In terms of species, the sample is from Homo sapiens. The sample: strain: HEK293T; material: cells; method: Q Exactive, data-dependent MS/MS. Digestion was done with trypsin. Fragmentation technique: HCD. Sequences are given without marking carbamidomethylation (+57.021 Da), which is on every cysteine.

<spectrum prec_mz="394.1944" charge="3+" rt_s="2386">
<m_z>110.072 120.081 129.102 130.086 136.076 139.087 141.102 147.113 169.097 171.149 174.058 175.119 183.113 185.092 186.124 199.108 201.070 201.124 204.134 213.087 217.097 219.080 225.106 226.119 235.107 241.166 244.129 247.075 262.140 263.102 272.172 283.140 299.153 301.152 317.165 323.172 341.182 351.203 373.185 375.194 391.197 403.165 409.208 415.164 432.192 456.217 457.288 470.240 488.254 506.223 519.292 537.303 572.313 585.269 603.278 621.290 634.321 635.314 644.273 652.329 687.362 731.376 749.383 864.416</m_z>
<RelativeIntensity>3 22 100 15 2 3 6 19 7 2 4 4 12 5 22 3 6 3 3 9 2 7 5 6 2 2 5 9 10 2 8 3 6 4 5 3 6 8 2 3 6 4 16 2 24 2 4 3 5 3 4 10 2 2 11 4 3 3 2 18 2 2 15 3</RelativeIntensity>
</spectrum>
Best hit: GKMDPDKFDK (firm)
Molecular formula: C51H81N13O17S
Theoretical neutral mass: 1179.5594 Da
Precursor mass error: +1.7 ppm
Share of listed intensity explained: 76%
Backbone bonds with an ion: 8 of 9
Protein's organism: Homo sapiens
Observed mass: 1179.561 Da
Residues whose order the peaks leave open: G1-K2
Fragment ions: y1-H2O at 129.10, b4 at 432.19, b2 at 186.12, F immonium at 120.08, y1 at 147.11, y5 at 652.33, y3 at 409.21, y6 at 749.38, y1-NH3 at 130.09, int(PDKFD) at 603.28, y4 at 537.30, y2 at 262.14, int(DP) at 213.09, int(MD) at 247.08, b2-NH3 at 169.10, int(MD-CO) at 219.08, int(PDK) at 341.18, y3-H2O at 391.20, b3-H2O at 299.15, int(DP-CO) at 185.09, b3 at 317.17, int(PDKF) at 488.25, y2-H2O at 244.13, y4-H2O at 519.29, y5-H2O at 634.32, int(DKFD) at 506.22, y6^2+ at 375.19, y7 at 864.42, int(FD) at 263.10, int(FD-CO) at 235.11, b4-NH3 at 415.16, y6-H2O at 731.38, b6 at 644.27